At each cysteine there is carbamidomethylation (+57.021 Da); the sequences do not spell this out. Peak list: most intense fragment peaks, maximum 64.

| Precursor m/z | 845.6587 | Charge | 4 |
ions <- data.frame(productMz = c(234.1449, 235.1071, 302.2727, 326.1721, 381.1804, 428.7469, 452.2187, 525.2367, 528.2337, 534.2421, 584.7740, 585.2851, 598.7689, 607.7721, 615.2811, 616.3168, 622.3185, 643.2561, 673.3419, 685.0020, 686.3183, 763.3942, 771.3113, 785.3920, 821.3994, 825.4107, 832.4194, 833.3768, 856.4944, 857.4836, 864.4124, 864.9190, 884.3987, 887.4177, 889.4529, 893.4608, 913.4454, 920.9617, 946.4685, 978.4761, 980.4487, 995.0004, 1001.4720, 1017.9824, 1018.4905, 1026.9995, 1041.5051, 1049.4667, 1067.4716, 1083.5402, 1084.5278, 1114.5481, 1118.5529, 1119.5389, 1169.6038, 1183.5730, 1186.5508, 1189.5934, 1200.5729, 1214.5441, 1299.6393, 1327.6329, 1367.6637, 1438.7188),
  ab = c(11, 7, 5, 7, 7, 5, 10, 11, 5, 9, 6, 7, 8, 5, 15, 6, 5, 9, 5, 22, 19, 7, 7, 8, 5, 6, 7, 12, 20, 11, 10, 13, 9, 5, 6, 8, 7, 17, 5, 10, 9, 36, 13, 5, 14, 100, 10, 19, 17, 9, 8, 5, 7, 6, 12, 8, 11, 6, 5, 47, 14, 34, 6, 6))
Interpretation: MRVTQGCFSFLPDLSDDQIKQQVAYAM(+15.99)SK
Est. probability: 0.99
Runners-up: none
Molecular formula: C146H231N39O47S3 | Error: +0.3 ppm | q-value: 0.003 | Source protein: Multifunctional fusion protein (rbcS, D1J7D7) | Position in protein: 1-29 | Taxon: Ectocarpus siliculosus
Assignments:
y2	234.1449
int. FS	235.1071
int. LPD	326.1721
y3	381.1804
y4	452.2187
b9-18(2+)	525.2367
int. PDLSD	528.2337
b9(2+)	534.2421
b10-18(2+)	598.7689
b10(2+)	607.7721
y5	615.2811
b5	616.3168
y6-64	622.3185
int. PDLSDD	643.2561
b6	673.3419
y18(3+)	685.0020
y6	686.3183
y13(2+)	763.3942
y7	785.3920
y15-64(2+)	832.4194
b7	833.3768
y15(2+)	864.4124
y15(2+) 13C	864.9190
y8	913.4454
y16(2+)	920.9617
y17-64(2+)	946.4685
y17(2+)	978.4761
b8	980.4487
y18-64(2+)	995.0004
y18-18(2+)	1017.9824
y18-17(2+)	1018.4905
y18(2+)	1026.9995
y9	1041.5051
b18(2+)	1049.4667
b9	1067.4716
y19(2+)	1083.5402
y10	1169.6038
a10	1186.5508
b10	1214.5441
a11	1299.6393
b11	1327.6329

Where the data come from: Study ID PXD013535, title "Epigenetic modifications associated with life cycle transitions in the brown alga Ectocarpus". The sample comes from Ectocarpus siliculosus. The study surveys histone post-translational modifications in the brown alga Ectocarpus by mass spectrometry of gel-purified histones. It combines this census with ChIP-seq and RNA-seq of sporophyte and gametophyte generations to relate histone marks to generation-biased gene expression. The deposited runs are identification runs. Recorded for this sample: strain: Ec32; material: histones from isolated nuclei; extract: acid-extracted histones, SDS-PAGE gel band, protease digest. Enzyme: trypsin. Acquired on Q Exactive HF-X with HCD.